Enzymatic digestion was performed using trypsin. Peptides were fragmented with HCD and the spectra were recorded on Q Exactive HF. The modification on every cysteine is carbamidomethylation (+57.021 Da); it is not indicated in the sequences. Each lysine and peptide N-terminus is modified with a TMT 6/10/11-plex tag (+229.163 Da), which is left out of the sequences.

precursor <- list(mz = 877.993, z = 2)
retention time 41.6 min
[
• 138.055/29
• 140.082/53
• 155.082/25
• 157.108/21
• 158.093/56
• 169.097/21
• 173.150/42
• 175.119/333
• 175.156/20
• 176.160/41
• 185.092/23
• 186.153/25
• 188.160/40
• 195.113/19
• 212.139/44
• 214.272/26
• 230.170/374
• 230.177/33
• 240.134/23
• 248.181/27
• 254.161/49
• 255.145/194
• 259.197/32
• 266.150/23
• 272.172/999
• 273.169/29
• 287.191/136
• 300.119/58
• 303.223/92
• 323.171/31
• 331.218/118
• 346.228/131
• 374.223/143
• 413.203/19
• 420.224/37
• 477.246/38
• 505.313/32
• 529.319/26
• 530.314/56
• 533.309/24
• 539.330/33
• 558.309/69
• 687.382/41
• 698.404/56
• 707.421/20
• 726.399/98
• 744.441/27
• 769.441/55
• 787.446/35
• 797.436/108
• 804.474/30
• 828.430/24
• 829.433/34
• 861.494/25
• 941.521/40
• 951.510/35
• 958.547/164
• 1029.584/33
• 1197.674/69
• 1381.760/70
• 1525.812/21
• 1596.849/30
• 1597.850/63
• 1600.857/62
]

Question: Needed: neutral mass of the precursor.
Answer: Subtract 1.00728 from the m/z and multiply the result by 2: 1753.971 Da.

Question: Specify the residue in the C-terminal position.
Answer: R, arginine.

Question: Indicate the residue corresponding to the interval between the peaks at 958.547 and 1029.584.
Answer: Taking the difference yields 71.037, in agreement with alanine (A), residue mass 71.037.

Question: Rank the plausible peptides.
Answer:
1. GSPSPAAPGPPAGPLPR 99%

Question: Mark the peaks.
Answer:
| m/z | ion |
|---|---|
| 155.082 | internal-PG |
| 157.108 | y1-H2O |
| 158.093 | y1-NH3 |
| 169.097 | internal-PA |
| 175.119 | y1 |
| 185.092 | internal-SP |
| 195.113 | internal-PP |
| 230.170 | tag ion |
| 240.134 | internal-PAA |
| 254.161 | y2-H2O |
| 255.145 | y2-NH3 |
| 259.197 | a1 |
| 266.150 | internal-PPA |
| 272.172 | y2 |
| 287.191 | b1 |
| 323.171 | internal-APGP |
| 346.228 | a2 |
| 374.223 | b2 |
| 420.224 | internal-PGPPA |
| 477.246 | internal-PGPPAG |
| 530.314 | a4 |
| 533.309 | internal-PPAGPL |
| 539.330 | y5 |
| 558.309 | b4 |
| 698.404 | a6 |
| 707.421 | y7 |
| 726.399 | b6 |
| 769.441 | a7 |
| 787.446 | y8-NH3 |
| 797.436 | b7 |
| 804.474 | y8 |
| 861.494 | y9 |
| 941.521 | y10-NH3 |
| 951.510 | b9 |
| 958.547 | y10 |
| 1029.584 | y11 |
| 1197.674 | y13 |
| 1381.760 | y15 |

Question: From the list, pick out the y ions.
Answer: y1, y2, y5, y7, y8, y9, y10, y11, y13 and y15.

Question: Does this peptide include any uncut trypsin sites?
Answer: None.

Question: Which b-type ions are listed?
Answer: b1, b2, b4, b6, b7 and b9.